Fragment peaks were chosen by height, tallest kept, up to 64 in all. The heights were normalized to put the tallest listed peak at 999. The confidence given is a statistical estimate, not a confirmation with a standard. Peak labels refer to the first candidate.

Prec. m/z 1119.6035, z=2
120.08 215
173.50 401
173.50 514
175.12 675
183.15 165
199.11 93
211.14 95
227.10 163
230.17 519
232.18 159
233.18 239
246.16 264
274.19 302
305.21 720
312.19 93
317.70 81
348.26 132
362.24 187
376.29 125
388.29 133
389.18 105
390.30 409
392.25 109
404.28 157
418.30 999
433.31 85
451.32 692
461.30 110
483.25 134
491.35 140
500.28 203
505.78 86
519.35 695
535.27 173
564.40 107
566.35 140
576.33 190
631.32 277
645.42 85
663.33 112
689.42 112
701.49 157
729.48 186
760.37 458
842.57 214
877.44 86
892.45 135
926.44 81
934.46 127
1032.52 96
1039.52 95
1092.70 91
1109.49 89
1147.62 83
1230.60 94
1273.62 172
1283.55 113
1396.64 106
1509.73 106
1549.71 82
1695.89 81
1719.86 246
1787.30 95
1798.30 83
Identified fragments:
175.12,y1
274.19,y2
500.28,y4
631.32,y5
760.37,y6
1109.49,y9
1283.55,y11
1396.64,y12
1509.73,y13
1719.86,y15
418.30,b1
519.35,b2
729.48,b4
842.57,b5
483.25,y4-NH3
390.30,a1
491.35,a2
701.49,a4
183.15,int PL-CO
199.11,int TP
211.14,int PL
227.10,int PE
312.19,int TPL
120.08,F immonium
305.21,intact tag
Assignment: (tmtpro)-LTPLLLSSFSDEMPEVR
ID confidence: 99%
Alternative assignments: nothing close
Mods: a TMTpro tag on the N-terminus
Chemical formula: C94[13C]7H165N21[15N]2O31S
Monoisotopic mass: 2237.1938 Da
Precursor mass error: -0.6 ppm
Share of listed intensity explained: 52%
Cleavages seen: 11 of 16
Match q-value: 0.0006
From protein: Dynein, axonemal, assembly factor 5 (Dnaaf5, A0ABK0LDA6)
Species: Rattus norvegicus
Residues whose order the peaks leave open: P3-L4, F9-D11, P14-E15

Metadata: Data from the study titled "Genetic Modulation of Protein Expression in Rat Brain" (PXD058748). Organism: Rattus norvegicus. Conditions of this sample: material: whole brain. Protease used: trypsin. Mass spectrometer Orbitrap Fusion, fragmentation HCD.